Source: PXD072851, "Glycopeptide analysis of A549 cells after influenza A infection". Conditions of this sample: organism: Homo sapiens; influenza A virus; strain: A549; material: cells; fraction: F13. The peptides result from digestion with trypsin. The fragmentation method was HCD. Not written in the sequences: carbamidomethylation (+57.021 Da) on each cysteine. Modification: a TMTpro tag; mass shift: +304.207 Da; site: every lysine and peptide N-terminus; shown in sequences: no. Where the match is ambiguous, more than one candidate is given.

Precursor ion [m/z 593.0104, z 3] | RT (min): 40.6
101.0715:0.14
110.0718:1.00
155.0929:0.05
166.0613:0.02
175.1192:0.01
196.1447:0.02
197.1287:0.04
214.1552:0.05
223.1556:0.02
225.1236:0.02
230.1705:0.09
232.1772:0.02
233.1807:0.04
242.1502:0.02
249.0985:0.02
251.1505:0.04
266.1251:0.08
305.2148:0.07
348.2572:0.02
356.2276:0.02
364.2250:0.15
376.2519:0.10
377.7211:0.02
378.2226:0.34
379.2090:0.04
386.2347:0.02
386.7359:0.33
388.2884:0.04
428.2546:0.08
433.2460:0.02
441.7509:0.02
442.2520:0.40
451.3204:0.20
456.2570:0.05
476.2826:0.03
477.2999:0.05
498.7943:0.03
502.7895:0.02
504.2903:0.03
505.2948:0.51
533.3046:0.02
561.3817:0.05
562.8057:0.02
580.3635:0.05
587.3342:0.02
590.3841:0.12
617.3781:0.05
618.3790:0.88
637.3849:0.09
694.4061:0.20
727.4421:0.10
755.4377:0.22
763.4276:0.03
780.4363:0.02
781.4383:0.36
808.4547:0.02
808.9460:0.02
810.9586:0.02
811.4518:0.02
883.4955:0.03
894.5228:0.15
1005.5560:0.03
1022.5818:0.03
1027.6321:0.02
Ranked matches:
1) AELHQLSGGEK	firm
Theoretical neutral mass: 1776.0027 Da
Mass error: +3.8 ppm
Share of listed intensity explained: 80%
Bonds covered: 10 of 10
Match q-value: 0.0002
Source protein: Broad substrate specificity ATP-binding cassette transporter ABCG2 (ABCG2, Q9UNQ0)
Protein positions: 347-357
Organism: Homo sapiens
Order not fixed by the main ion series: none
Marked peaks:
451.32: y(1)
580.36: y(2)
637.38: y(3)
694.41: y(4)
781.44: y(5)
894.52: y(6)
1022.58: y(7)
376.25: b(1)
505.29: b(2)
618.38: b(3)
755.44: b(4)
378.22: b(4)++
883.50: b(5)
442.25: b(5)++
498.79: b(6)++
763.43: y(5)-H2O
1005.56: y(7)-NH3
502.79: y(7)-H2O++
433.25: b(5)-H2O++
533.30: b(7)-H2O++
348.26: a(1)
477.30: a(2)
590.38: a(3)
727.44: a(4)
587.33: prec-NH3+++
214.16: internal QL-CO
223.16: internal LH-CO
242.15: internal QL
251.15: internal LH
266.13: internal HQ
379.21: internal LHQ
101.07: immonium Q
110.07: immonium H
305.21: tag ion